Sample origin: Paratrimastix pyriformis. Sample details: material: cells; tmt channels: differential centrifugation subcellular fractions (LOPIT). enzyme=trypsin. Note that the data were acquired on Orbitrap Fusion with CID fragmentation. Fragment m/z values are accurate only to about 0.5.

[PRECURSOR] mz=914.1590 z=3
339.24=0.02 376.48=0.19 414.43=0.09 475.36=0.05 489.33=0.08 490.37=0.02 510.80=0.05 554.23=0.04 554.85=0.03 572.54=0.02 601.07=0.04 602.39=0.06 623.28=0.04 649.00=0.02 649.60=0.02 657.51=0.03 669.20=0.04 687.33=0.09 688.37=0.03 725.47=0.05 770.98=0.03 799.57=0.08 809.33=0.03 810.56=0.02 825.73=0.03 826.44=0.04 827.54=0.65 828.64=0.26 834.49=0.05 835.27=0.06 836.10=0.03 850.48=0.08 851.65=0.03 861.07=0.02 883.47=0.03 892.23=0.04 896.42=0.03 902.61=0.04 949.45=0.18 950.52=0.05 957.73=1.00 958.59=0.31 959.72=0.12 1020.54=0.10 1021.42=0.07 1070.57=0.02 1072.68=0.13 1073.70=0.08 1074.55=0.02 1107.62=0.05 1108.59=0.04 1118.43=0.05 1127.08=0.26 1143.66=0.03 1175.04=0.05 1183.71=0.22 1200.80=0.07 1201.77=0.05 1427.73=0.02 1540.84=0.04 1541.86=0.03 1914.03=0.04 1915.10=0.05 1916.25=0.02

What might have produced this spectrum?
[TMT6plex]-SLGTVYVASC[Carbamidomethyl]C[Carbamidomethyl]LGANMPQLLK[TMT6plex]
Confidence: 99%

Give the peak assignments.
y5^2+: 414.43
y2: 489.33
y2 13C: 490.37
y9^2+: 601.07
y3: 602.39
y10^2+: 657.51
b5: 687.33
b5 13C: 688.37
b12^2+: 770.98
b13^2+: 799.57
y5: 827.54
y5 13C: 828.64
b6: 850.48
b6 13C: 851.65
y14^2+: 896.42
b7: 949.45
b7 13C: 950.52
b16^2+: 957.73
y6: 958.59
y6 13C: 959.72
b8: 1020.54
b8 13C: 1021.42
y7: 1072.68
y7 13C: 1073.70
b9: 1107.62
b9 13C: 1108.59
y8: 1143.66
y9: 1200.80
y9 13C: 1201.77
b11: 1427.73
b12: 1540.84
b12 13C: 1541.86
b16: 1914.03
b16 13C: 1915.10